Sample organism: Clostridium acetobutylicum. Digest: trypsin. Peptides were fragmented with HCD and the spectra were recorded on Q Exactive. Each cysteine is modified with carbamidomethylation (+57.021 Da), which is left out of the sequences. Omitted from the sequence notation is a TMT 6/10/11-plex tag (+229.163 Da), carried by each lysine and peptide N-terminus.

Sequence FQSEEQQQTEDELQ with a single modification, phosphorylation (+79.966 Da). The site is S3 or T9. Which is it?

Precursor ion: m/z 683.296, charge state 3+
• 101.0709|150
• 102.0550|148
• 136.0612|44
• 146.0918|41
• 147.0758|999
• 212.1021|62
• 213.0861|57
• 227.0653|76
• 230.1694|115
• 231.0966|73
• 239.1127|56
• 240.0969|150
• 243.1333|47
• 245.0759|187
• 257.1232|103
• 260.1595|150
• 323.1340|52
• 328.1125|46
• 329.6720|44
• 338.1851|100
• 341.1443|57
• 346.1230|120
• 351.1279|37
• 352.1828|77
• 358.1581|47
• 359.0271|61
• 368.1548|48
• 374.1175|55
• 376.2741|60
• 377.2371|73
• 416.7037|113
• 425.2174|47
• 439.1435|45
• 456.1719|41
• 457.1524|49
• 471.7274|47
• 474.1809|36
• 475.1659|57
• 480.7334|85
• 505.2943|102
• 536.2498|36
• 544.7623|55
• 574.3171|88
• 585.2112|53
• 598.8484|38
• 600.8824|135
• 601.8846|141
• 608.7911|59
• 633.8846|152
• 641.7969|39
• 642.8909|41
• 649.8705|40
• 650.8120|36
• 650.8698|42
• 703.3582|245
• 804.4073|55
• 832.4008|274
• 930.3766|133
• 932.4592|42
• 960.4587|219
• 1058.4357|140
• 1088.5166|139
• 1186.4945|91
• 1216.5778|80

Looking at b5 at 930.3766, b6 at 1058.4357 and b7 at 1186.4945, the match is with S3, not with T9. Modified at S3: FQS[+79.9663]EEQQQTEDELQ.

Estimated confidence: high, 99%
Assignments: 101.07 (Q immonium); 102.06 (E immonium); 147.08 (y1); 213.09 (internal-TE-H2O); 227.07 (internal-ED-H2O); 230.17 (intact tag); 231.10 (internal-TE); 243.13 (y2-NH3); 245.08 (internal-ED); 257.12 (internal-QQ); 260.16 (y2); 328.11 (internal-TED-H2O); 346.12 (internal-TED); 358.16 (internal-DEL); 374.12 (internal-EDE); 377.24 (b1); 474.18 (internal-QTED); 475.17 (internal-TEDE); 505.29 (b2); 574.32 (b3-H3PO4); 703.36 (b4-H3PO4); 832.40 (b5-H3PO4); 930.38 (b5); 960.46 (b6-H3PO4); 1058.44 (b6); 1088.52 (b7-H3PO4); 1186.49 (b7); 1216.58 (b8-H3PO4)